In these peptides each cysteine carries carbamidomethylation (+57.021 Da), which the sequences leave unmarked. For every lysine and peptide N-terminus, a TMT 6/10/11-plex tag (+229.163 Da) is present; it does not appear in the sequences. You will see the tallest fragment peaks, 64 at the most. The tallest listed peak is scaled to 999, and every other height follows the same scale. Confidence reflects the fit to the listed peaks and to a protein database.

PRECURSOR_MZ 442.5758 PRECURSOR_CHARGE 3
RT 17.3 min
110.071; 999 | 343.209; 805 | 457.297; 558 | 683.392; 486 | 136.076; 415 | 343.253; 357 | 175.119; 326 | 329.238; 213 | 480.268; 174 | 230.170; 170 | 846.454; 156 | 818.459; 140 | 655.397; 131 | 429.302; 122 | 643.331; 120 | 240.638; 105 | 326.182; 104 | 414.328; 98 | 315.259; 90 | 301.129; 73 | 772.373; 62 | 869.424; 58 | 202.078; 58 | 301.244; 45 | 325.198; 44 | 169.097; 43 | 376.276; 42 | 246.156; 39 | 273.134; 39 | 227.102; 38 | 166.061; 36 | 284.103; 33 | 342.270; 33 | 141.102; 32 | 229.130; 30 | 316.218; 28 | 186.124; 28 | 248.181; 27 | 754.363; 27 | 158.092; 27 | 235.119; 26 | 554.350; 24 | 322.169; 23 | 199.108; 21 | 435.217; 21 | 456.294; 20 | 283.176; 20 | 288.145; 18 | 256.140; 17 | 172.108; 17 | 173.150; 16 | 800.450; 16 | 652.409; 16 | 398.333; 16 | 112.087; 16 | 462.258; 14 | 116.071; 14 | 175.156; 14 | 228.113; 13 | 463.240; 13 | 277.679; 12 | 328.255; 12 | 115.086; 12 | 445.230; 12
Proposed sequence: NLPEYHPAR
Conf.: very likely
Formula: C57[13C]4H93N16[15N]O16; Matched intensity: 81%; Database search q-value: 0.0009; Measured neutral mass: 1324.706 Da
Fragment matches:
Imm-H 110.071
Imm-R-NH3 112.087
Imm-Y 136.076
int. PA-CO 141.102
y1-NH3 158.092
int. PA 169.097
y3++ 172.108
y1 175.119
int. PE-CO 199.108
int. PE 227.102
y2-NH3 229.130
intact tag 230.170
int. HP 235.119
y4++ 240.638
y2 246.156
int. YH-CO 273.134
int. YH 301.129
a1 316.218
y5++ 322.169
y3-H2O 325.198
y3-NH3 326.182
y3 343.209
a2 429.302
y7++ 435.217
b2 457.297
y4-H2O 462.258
y4-NH3 463.240
y4 480.268
b3 554.350
y5 643.331
a4 655.397
b4 683.392
y6-H2O 754.363
y6 772.373
a5 818.459
b5 846.454
y7 869.424

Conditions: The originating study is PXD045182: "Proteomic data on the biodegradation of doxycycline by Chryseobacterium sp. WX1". Sample organism: Chryseobacterium sp. P567. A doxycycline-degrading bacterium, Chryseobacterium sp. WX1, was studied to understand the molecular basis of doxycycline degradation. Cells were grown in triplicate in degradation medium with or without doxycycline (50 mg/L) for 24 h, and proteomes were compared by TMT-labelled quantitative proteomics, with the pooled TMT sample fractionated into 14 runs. Sample details: strain: WX1; material: cells; time: 24 h; medium: doxycycline degradation medium. Enzyme used for proteolysis: trypsin. Run on Orbitrap Exploris 480, fragmented with HCD.